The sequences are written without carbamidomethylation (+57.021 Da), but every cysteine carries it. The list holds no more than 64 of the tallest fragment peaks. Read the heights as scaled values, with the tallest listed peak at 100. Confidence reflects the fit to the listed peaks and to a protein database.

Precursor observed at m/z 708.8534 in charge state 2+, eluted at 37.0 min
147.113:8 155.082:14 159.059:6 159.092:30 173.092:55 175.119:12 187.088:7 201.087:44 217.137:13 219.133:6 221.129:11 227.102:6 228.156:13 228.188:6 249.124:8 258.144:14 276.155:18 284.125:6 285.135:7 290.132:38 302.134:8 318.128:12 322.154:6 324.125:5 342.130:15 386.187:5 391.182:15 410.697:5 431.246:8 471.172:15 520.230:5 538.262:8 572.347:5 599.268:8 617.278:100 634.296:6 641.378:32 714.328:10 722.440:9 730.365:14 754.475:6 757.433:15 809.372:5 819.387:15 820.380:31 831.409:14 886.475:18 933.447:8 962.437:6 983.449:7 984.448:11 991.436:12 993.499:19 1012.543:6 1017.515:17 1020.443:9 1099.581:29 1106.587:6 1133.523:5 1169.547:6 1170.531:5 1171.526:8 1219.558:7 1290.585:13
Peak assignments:
| m/z | ion |
|---|---|
| 147.113 | y1 |
| 159.092 | imm. W |
| 290.132 | a2 |
| 318.128 | b2 |
| 431.246 | y3 |
| 641.378 | y5 |
| 754.475 | y6 |
| 1012.543 | y8 |
| 1099.581 | y9 |
Potential peptides:
1. MWSEEIPLHFK (almost certain, 99%)
Modifications: none
Elemental formula: C67H97N15O17S
Calculated monoisotopic mass: 1415.6908 Da
Explained intensity: 19%
Bonds covered: 6 of 10
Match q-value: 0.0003
Source protein: Matrix metallopeptidase 7 (MMP7, A0A9L0T9Q1)
Residues: 135-145
Protein's organism: Equus caballus
Residues whose order the peaks leave open: M1-W2, P7-L8, H9-F10
Apparently also in the isolation window: AETFTFHADICTLPEDEK (3+, m/z 708.66): b2 201.087, y2 276.155, b3 302.134, y3 391.182, y4 520.230, y5 617.278, y6 730.365, y7 831.409, y8 991.436, b9 1020.443, b10 1133.523, y10 1219.558, y11 1290.585

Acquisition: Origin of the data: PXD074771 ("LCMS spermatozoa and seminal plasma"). The biological material was derived from Equus caballus. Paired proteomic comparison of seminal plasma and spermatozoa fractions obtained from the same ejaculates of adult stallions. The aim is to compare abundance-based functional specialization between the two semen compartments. Ejaculates separated into seminal plasma and sperm pellet; proteins digested and analysed by Vanquish nanoLC with Orbitrap Exploris 240 in DDA mode; Sequest HT search against horse UniProt proteome, 1% FDR. Sample conditions: material: seminal plasma. The digestion used trypsin. Fragment ions were generated by HCD.